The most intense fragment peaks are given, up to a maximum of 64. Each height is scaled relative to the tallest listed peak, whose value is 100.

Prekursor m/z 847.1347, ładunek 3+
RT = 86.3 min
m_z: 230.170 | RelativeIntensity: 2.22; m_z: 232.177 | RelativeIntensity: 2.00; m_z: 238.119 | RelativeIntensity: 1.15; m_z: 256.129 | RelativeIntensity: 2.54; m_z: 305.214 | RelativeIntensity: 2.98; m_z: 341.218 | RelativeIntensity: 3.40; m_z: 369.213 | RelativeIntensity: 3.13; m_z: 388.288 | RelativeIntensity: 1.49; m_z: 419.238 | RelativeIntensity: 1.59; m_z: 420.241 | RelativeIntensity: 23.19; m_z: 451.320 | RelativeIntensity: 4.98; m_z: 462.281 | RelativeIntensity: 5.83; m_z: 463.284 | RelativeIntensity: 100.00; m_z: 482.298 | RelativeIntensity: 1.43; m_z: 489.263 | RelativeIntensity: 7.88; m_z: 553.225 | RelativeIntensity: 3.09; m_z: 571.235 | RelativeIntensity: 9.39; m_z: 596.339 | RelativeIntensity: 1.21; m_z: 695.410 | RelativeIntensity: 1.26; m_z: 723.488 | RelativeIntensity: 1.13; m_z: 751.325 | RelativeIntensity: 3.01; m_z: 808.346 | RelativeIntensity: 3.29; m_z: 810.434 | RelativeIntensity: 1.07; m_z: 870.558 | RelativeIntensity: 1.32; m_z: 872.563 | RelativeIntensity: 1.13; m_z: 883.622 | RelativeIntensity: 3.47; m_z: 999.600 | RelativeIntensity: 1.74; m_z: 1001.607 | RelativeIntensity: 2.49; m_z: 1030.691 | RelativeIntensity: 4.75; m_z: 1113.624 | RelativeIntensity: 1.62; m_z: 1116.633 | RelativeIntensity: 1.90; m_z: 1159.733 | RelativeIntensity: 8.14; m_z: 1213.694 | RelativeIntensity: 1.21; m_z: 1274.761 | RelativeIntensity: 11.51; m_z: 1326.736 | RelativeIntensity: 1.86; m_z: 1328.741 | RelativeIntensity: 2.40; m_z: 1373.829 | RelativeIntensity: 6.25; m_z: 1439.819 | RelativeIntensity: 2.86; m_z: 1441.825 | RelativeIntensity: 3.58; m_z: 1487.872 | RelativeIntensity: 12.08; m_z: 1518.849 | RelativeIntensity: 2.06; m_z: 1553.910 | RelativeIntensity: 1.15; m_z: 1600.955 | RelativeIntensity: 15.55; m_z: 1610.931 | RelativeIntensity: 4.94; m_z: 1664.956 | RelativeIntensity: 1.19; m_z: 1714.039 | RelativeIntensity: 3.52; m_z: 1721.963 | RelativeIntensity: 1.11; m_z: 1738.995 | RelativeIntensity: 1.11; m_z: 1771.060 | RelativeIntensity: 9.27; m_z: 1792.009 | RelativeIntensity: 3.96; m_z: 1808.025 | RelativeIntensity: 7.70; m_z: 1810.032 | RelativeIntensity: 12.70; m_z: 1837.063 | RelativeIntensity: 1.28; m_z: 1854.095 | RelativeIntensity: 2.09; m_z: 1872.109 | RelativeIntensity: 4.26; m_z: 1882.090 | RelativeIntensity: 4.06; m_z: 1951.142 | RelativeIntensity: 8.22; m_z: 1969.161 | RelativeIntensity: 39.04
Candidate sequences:
* (tmtpro)-DC(triox)PTGILNVDEFK(tmtpro)K(tmtpro) (confidence 0.90)
Mods: a TMTpro tag on the N-terminus, trioxidation on C2, a TMTpro tag on K13 and a TMTpro tag on K14; Formula: C93[13C]21H186N20[15N]6O35S; Calculated mass: 2538.3821 Da; Mass error: +0.1 ppm; Intensity explained: 50%; Cleavages seen: 13 of 13; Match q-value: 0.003; Order not shown by the fragments: none
Identified fragments:
1969.161,y12
420.241,b1
1600.955,y8
1487.872,y7
1274.761,y5
571.235,b2
1771.060,y10
1951.142,y12-H2O
1159.733,y4
1373.829,y6
451.320,y1
1030.691,y3
1872.109,y11
1714.039,y9
883.622,y2
341.218,int(ILN)
808.346,b5-H2O
369.213,int(PTGI)
553.225,b2-H2O
751.325,b4-H2O
305.214,cleaved tag
256.129,int(PTG)
1854.095,y11-H2O
482.298,int(PTGIL)
596.339,int(PTGILN)
238.119,int(PTG-H2O)

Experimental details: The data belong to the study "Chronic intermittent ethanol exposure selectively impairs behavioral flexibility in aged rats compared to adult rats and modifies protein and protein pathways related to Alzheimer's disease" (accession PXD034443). The origin of the sample is Rattus norvegicus. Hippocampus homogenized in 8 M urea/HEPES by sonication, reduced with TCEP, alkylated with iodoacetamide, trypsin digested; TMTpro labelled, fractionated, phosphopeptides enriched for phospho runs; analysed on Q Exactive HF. Sample details: material: hippocampus; time: aged (70 weeks old at start); tmt mix: ethanol gavage and water gavage rats; fraction: 2. Digest: trypsin. The data come from Q Exactive HF.